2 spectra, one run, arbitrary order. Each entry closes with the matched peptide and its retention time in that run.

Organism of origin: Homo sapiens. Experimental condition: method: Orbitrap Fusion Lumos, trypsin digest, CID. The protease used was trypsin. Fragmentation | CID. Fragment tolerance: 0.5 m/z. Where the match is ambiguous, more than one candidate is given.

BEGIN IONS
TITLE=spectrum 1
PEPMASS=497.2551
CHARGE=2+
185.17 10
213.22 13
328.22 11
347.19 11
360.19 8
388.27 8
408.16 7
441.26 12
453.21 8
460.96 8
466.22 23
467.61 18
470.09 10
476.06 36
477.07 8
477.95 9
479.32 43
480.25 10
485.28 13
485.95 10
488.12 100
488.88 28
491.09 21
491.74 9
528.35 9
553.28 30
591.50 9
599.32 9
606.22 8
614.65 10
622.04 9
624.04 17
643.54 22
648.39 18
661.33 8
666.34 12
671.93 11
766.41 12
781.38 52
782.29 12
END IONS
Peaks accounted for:
| m/z | ion |
|---|---|
| 466.22 | y4 |
| 553.28 | y5 |
| 666.34 | y6 |
| 781.38 | y7 |
| 213.22 | b2 |
| 328.22 | b3 |
| 441.26 | b4 |
| 528.35 | b5 |
| 185.17 | a2 |
| 488.12 | parent-18^2 |
| 782.29 | y7 13C |
Candidates:
1. VIDISGSM(ox)R: very high, 99%
Eluted at 25.0 min

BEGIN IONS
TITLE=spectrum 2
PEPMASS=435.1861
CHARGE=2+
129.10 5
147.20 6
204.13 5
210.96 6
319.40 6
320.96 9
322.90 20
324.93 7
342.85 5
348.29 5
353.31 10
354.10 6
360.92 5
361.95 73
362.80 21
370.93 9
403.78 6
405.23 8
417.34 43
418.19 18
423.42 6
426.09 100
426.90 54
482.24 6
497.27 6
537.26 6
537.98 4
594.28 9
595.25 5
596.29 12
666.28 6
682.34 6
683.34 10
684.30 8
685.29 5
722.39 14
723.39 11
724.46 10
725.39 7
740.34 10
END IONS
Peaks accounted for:
| m/z | ion |
|---|---|
| 147.20 | y1 |
| 204.13 | y2 |
| 482.24 | y4 |
| 596.29 | y5 |
| 666.28 | b6 |
| 129.10 | y1-18 |
| 426.09 | parent-18^2 |
Candidates:
1. SGENYDGK: very high, 99%
Eluted at 0.2 min